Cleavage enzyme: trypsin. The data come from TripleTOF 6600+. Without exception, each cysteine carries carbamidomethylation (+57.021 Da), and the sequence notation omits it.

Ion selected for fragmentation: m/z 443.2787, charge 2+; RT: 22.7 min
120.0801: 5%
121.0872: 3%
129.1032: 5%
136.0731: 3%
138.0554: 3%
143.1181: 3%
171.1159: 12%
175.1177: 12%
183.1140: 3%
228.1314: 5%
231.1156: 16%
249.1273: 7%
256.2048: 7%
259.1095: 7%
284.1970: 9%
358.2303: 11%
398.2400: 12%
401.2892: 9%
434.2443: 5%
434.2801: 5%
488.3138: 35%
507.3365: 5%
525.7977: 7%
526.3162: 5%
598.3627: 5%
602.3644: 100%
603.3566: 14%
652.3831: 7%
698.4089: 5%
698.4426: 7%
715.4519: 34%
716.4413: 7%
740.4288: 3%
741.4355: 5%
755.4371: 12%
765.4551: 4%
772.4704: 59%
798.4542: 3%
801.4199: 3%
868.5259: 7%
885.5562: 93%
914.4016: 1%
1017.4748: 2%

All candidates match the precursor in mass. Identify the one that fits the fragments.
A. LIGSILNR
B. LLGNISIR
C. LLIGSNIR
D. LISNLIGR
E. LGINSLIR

E - LGINSLIR. b and y ions matched in the spectrum: 4 for A, 7 for B, 3 for C, 2 for D and 11 for E.

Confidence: confident, 99%
Peak identities:
a(2)	143.1181
b(2)	171.1159
y(1)	175.1177
a(3)	256.2048
b(3)	284.1970
y(6)++	358.2303
b(4)	398.2400
y(3)	401.2892
precursor-H2O++	434.2801
y(4)	488.3138
b(6)	598.3627
y(5)	602.3644
y(6)-NH3	698.4089
y(6)	715.4519
y(7)-NH3	755.4371
y(7)	772.4704
precursor	885.5562